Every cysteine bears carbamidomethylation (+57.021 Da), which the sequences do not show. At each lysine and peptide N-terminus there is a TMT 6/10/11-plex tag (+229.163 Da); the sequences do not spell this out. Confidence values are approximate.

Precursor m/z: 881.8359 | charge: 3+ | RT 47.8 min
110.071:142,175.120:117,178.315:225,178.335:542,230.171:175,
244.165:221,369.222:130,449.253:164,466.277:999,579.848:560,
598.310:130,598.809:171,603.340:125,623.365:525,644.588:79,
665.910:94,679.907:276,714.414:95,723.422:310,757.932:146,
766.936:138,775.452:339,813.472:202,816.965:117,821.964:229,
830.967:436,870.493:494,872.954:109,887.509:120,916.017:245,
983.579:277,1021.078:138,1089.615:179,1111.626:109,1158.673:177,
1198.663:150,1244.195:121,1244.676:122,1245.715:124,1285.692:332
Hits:
- KLASQGDSISSQLGPIHPPPR [firm, 99%]
Error: -1.9 ppm; Source protein: Far upstream element-binding protein 2 (KHSRP, Q92945); Neutral mass: 2642.486 Da; Order taken from the database: K1-D7, P15-I16
Peak annotations: 110.071 (H immonium) | 175.120 (y1) | 230.171 (whole tag) | 369.222 (y3) | 449.253 (y4-NH3) | 466.277 (y4) | 579.848 (b7^2) | 603.340 (y5) | 623.365 (b8^2) | 679.907 (b9^2) | 714.414 (b10-H2O^2) | 723.422 (b10^2) | 757.932 (b11-H2O^2) | 766.936 (b11^2) | 813.472 (y7) | 821.964 (b12-H2O^2) | 830.967 (b12^2) | 870.493 (y8) | 887.509 (b13^2) | 916.017 (b14^2) | 983.579 (y9) | 1021.078 (b16^2) | 1089.615 (b17^2) | 1111.626 (y10) | 1158.673 (b7) | 1198.663 (y11) | 1245.715 (b8) | 1285.692 (y12)

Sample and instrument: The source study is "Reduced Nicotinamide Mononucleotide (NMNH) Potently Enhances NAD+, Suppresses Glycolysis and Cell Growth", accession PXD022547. The sample was prepared from Homo sapiens. The sample: material: cultured cells. Proteolysis: trypsin. Peptides were fragmented with HCD and the spectra were recorded on Orbitrap Fusion Lumos.